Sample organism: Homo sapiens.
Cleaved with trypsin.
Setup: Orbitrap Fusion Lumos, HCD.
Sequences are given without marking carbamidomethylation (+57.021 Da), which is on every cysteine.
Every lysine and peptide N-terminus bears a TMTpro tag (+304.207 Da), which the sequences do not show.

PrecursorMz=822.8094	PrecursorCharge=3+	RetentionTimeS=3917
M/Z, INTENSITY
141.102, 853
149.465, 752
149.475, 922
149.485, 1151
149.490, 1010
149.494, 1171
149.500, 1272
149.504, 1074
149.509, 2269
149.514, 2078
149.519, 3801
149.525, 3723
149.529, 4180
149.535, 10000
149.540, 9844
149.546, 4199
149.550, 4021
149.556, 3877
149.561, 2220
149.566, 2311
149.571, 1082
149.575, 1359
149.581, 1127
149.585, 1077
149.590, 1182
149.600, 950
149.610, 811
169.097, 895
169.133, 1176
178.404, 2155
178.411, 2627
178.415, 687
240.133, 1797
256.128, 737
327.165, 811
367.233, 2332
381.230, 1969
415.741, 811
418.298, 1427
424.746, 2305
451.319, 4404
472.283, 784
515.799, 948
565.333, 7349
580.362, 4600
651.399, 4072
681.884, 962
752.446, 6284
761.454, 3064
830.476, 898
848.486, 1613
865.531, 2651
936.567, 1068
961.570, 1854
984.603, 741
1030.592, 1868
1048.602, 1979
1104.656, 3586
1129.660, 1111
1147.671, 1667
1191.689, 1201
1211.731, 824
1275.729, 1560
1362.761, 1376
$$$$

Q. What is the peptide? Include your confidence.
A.
#1 LM(ox)PVSLSVQSPAALTAEK (prob. 0.99)

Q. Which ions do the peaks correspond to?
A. {"240.133": "internal-PAA", "256.128": "internal-SPA", "327.165": "internal-SPAA", "418.298": "b1", "451.319": "y1", "565.333": "b2", "580.362": "y2", "651.399": "y3", "752.446": "y4", "761.454": "b4", "830.476": "b5-H2O", "848.486": "b5", "865.531": "y5", "936.567": "y6", "961.570": "b6", "984.603": "b7-CH4SO", "1030.592": "b7-H2O", "1048.602": "b7", "1104.656": "y8", "1129.660": "b8-H2O", "1147.671": "b8", "1191.689": "y9", "1211.731": "b9-CH4SO", "1275.729": "b9", "1362.761": "b10"}